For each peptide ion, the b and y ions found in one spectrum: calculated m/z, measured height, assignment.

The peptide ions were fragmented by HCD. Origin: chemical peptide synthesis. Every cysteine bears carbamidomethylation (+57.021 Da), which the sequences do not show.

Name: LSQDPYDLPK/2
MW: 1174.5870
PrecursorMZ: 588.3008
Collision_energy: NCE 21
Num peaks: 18
147.113 30 y1
201.123 390 b2
244.166 420 y2
329.182 90 b3
357.250 230 y3
366.700 60 y6^2
444.209 549 b4
472.277 60 y4
488.243 999 y8^2
531.759 400 y9^2
635.340 40 y5
704.325 20 b6
732.393 939 y6
819.352 140 b7
847.420 809 y7
932.436 230 b8
975.478 450 y8
1062.510 350 y9

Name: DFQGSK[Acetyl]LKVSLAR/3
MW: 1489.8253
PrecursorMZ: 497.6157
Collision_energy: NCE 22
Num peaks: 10
263.103 160 b2
337.221 20 y6^2
391.161 60 b3
446.272 30 y4
473.753 10 b8^2
478.816 20 y8^2
522.332 60 y9^2
545.341 30 y5
550.843 999 y10^2
614.872 939 y11^2

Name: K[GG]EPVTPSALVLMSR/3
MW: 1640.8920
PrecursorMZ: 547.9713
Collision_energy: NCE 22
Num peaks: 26
175.119 70 y1
262.151 170 y2
303.176 90 y5^2
359.718 120 y6^2
372.188 120 b2
393.191 470 y3
427.224 70 b7^2
462.743 220 b8^2
487.279 649 y9^2
506.276 999 y4
519.285 609 b9^2
568.309 120 b4
568.819 320 b10^2
605.344 679 y5
625.361 190 b11^2
635.863 90 y12^2
669.357 410 b5
690.881 200 b12^2
718.428 260 y6
789.465 130 y7
853.441 100 b7
876.497 80 y8
924.479 490 b8
973.550 100 y9
1037.563 300 b9
1136.631 90 b10

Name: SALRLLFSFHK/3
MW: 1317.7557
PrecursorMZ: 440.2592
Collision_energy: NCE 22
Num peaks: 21
147.113 90 y1
159.076 190 b2
259.640 30 y4^2
271.176 50 b5^2
272.160 10 b3
284.172 40 y2
327.719 130 b6^2
333.174 140 y5^2
389.716 30 y6^2
401.253 40 b7^2
428.262 50 b4
431.240 60 y3
518.272 280 y4
524.309 80 y8^2
541.346 170 b5
580.851 999 y9^2
586.832 30 b10^2
616.369 210 y10^2
654.430 230 b6
665.341 380 y5
801.498 20 b7

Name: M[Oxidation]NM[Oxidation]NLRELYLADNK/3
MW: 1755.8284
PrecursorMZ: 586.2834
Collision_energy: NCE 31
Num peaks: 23
147.113 260 y1
261.156 999 y2
262.086 140 b2
280.656 40 y5^2
376.183 220 y3
396.678 80 b6^2
447.220 539 y4
461.199 330 b7^2
517.742 190 b8^2
523.164 20 b4
560.304 539 y5
561.301 350 y9^2
599.273 140 b9^2
617.843 200 y10^2
655.815 30 b10^2
674.865 320 y11^2
723.367 430 y6
748.382 220 y12^2
805.404 180 y13^2
836.451 40 y7
921.392 80 b7
1034.476 150 b8
1197.539 90 b9

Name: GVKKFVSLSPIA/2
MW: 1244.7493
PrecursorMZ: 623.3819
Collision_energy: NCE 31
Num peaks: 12
157.097 110 b2
203.139 70 y2
300.192 999 y3
387.224 210 y4
413.287 40 b4
473.790 80 b9^2
522.316 490 b10^2
578.858 160 b11^2
659.424 140 b6
746.456 60 b7
859.540 120 b8
946.572 599 b9

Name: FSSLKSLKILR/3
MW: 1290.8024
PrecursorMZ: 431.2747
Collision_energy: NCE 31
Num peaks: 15
175.119 130 y1
235.108 90 b2
265.195 10 y4^2
288.203 70 y2
365.253 30 y6^2
401.287 160 y3
429.300 220 y7^2
485.842 130 y8^2
529.358 539 y9^2
572.874 999 y10^2
642.466 90 y5
650.351 20 b6
729.498 330 y6
857.593 110 y7
970.677 20 y8

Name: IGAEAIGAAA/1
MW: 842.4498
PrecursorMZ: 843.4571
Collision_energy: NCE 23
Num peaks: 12
242.150 50 b3
289.151 30 y4
371.193 120 b4
402.235 300 y5
442.230 989 b5
473.272 160 y6
555.314 869 b6
602.314 40 y7
612.335 250 b7
673.352 30 y8
683.372 909 b8
754.409 999 b9

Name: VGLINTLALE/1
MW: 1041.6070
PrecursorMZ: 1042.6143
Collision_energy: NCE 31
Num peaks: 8
261.145 290 y2
270.181 999 b3
383.265 390 b4
497.308 280 b5
598.356 619 b6
711.440 320 b7
782.477 500 b8
895.561 110 b9

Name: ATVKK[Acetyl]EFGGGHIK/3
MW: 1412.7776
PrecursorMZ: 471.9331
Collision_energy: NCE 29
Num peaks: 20
147.113 450 y1
173.092 350 b2
256.153 40 y5^2
260.197 170 y2
284.664 130 y6^2
350.205 80 b6^2
358.198 150 y7^2
423.740 30 b7^2
452.250 30 b8^2
507.772 70 y9^2
511.299 220 y5
568.320 999 y6
570.361 90 b5
571.819 460 y10^2
621.354 759 y11^2
671.878 270 y12^2
699.404 330 b6
715.389 300 y7
844.431 130 y8
1014.537 170 y9

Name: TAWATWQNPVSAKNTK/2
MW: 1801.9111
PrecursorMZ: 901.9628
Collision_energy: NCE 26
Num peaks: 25
147.113 40 y1
173.092 90 b2
248.160 130 y2
359.171 549 b3
362.203 330 y3
430.208 480 b4
490.298 280 y4
531.256 300 b5
561.336 200 y5
636.838 100 y11^2
648.367 470 y6
687.362 370 y12^2
717.336 140 b6
722.881 340 y13^2
747.436 40 y7
815.920 729 y14^2
828.910 40 b15^2
844.489 999 y8
851.439 90 y15^2
958.532 799 y9
1086.590 519 y10
1155.558 40 b10
1272.670 579 y11
1373.717 450 y12
1444.754 210 y13